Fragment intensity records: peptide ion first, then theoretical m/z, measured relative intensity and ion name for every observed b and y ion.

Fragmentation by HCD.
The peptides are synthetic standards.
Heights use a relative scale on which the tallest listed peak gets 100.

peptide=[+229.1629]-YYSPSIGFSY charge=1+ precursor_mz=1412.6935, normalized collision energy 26
393.234[20%] b_1
556.297[46%] b_2
586.287[4%] y_5
643.329[100%] b_3
770.372[48%] y_7
827.414[42%] b_5
857.404[13%] y_8
940.498[91%] b_6
997.519[45%] b_7
1020.467[9%] y_9
1144.588[70%] b_8
1231.620[44%] b_9

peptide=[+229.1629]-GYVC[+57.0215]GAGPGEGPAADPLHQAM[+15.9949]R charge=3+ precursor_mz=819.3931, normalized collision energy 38
175.119[14%] y_1
287.192[8%] b_1
322.154[4%] y_2
329.658[18%] y_5(2+)
386.200[3%] y_6(2+)
393.191[8%] y_3
434.727[24%] y_7(2+)
450.255[32%] b_2
492.240[3%] y_8(2+)
521.250[13%] y_4
527.759[3%] y_9(2+)
549.323[36%] b_3
611.803[8%] y_11(2+)
640.314[6%] y_12(2+)
658.309[17%] y_5
709.354[23%] b_4
766.376[50%] b_5
771.393[3%] y_6
781.873[3%] y_15(2+)
837.413[71%] b_6
868.446[38%] y_7
894.434[100%] b_7
968.465[3%] b_18(2+)
983.473[6%] y_8
1048.508[10%] b_9
1054.510[4%] y_9
1177.551[15%] b_10
1222.600[5%] y_11
1234.572[13%] b_11
1279.621[4%] y_12
1402.662[3%] b_13
1588.726[3%] b_15

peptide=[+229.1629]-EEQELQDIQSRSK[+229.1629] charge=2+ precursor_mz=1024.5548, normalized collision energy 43
359.213[100%] b_1
376.276[33%] y_1
463.308[47%] y_2
474.295[16%] y_6(2+)
488.255[93%] b_2
616.314[57%] b_3
619.409[9%] y_3
652.380[4%] y_9(2+)
706.441[12%] y_4
745.357[87%] b_4
780.931[3%] y_11(2+)
834.500[13%] y_5
836.921[3%] b_12(2+)
845.452[4%] y_12(2+)
858.441[25%] b_5
947.584[82%] y_6
986.499[15%] b_6
1062.610[13%] y_7
1101.526[44%] b_7
1190.669[11%] y_8
1214.610[5%] b_8
1303.753[13%] y_9
1432.796[5%] y_10
1560.854[3%] y_11
1689.897[3%] y_12

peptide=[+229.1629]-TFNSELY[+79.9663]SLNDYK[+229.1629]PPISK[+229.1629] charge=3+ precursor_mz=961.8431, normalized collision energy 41
331.218[24%] b_1
337.226[4%] y_4(2+)
376.276[32%] y_1
385.752[5%] y_5(2+)
463.308[39%] y_2
478.286[15%] b_2
564.381[8%] y_6(2+)
576.392[9%] y_3
592.329[19%] b_3
645.913[12%] y_7(2+)
673.445[40%] y_4
679.361[12%] b_4
770.497[100%] y_5
808.404[30%] b_5
921.488[18%] b_6
1057.516[2%] b_13(2+)
1164.518[5%] b_7
1251.550[2%] b_8
1593.703[3%] b_11

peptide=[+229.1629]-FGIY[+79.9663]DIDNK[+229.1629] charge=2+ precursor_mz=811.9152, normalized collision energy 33
376.276[37%] y_1
377.239[52%] b_1
434.260[23%] b_2
490.319[100%] y_2
547.344[20%] b_3
605.346[17%] y_3
718.430[35%] y_4
790.374[9%] b_4
833.457[10%] y_5
905.401[34%] b_5
1018.485[8%] b_6
1076.486[10%] y_6
1133.512[43%] b_7
1189.570[7%] y_7
1246.592[24%] y_8

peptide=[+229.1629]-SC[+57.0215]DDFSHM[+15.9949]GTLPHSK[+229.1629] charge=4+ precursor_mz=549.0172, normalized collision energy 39
300.687[21%] y_3(2+)
317.202[5%] b_1
349.213[28%] y_4(2+)
376.276[31%] y_1
418.227[2%] y_9(3+)
463.308[100%] y_2
477.233[7%] b_2
484.790[4%] y_7(2+)
496.261[1%] y_11(3+)
539.727[14%] b_7(2+)
558.308[2%] y_8(2+)
592.260[18%] b_3
600.367[25%] y_3
613.244[5%] b_8(2+)
641.755[5%] b_9(2+)
692.279[5%] b_10(2+)
697.419[30%] y_4
707.287[56%] b_4
854.355[9%] b_5
941.387[16%] b_6

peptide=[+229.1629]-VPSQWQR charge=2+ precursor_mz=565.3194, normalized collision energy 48
175.119[68%] y_1
303.178[11%] y_2
329.239[100%] b_1
426.291[4%] b_2
489.257[6%] y_3
513.323[15%] b_3
617.315[3%] y_4
641.382[10%] b_4
704.347[4%] y_5
801.400[18%] y_6